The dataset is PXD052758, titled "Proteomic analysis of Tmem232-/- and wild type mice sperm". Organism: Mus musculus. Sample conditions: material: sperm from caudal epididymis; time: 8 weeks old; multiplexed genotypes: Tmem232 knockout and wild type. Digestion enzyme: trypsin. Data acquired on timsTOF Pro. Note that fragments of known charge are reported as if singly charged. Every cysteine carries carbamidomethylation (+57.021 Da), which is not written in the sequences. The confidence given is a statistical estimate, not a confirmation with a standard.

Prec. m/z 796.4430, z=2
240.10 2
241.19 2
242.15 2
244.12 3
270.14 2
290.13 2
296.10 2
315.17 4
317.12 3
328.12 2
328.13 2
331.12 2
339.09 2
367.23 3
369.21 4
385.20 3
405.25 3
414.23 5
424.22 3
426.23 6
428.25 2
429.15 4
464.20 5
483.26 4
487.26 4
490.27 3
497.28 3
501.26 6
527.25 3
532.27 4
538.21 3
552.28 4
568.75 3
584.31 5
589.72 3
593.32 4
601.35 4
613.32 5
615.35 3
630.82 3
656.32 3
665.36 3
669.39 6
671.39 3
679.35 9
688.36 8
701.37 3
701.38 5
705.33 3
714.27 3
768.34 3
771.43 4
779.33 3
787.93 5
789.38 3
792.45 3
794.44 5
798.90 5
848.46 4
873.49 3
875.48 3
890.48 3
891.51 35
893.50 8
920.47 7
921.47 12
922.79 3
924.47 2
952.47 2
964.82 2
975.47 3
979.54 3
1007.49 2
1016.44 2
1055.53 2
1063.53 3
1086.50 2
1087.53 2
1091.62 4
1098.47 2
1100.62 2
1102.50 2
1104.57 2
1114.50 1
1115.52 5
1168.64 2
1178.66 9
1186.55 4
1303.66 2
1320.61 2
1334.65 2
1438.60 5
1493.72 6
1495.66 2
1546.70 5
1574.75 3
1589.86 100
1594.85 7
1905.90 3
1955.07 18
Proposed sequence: ATAAVSLSPPPLPSQR
Confidence in the match: 0.90
Modified residues: none
Precursor mass error: -0.9 ppm
Matched intensity: 18%
Bond coverage: 6 of 15
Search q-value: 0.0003
Protein match: Isoform 7 of Septin-4 (Septin4, P28661-7)
Labelled peaks: y8+ at 891.51, y11+ at 1178.66, b6+ at 501.26, precursor-NH3++ at 787.93, y7+ at 794.44, b8+ at 701.38, b5+ at 414.23, b4+ at 315.17, y4+ at 487.26, b6-H2O+ at 483.26, y10+ at 1091.62, y8-H2O+ at 873.49